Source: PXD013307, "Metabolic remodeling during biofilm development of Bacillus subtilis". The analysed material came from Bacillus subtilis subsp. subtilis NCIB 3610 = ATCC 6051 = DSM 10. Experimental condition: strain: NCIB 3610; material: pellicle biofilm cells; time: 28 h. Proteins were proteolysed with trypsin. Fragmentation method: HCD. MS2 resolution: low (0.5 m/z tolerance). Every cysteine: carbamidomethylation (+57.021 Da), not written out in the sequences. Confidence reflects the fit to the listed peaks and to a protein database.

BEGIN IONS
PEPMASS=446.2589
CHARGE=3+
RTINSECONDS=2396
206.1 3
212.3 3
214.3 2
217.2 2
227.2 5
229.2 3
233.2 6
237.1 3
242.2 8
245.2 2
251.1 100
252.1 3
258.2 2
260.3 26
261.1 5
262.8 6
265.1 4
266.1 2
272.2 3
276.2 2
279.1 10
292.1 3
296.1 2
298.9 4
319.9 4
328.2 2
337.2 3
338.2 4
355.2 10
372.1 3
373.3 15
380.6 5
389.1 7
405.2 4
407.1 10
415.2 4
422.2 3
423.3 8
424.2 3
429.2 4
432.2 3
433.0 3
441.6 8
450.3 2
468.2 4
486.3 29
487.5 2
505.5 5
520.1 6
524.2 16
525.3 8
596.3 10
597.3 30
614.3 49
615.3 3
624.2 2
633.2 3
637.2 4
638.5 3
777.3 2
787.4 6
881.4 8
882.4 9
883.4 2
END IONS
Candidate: NNVKPFLTYLK
Probability: 99%
Lower-ranked matches: none in contention
Modifications: none
Molecular formula: C64H101N15O16
Precursor error: -0.2 ppm
Cleavages seen: 7 of 10
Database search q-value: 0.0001
Taxon: Bacillus subtilis
Observed mass: 1335.755 Da
Order not shown by the fragments: N1-V3, P5-F6
Peak labels: 242.2 -> y2-H2O+; 260.3 -> y2+; 328.2 -> b3+; 407.1 -> b7++; 423.3 -> y3+; 424.2 -> y3+ iso1; 524.2 -> y4+; 596.3 -> b10++; 637.2 -> y5+; 881.4 -> y7+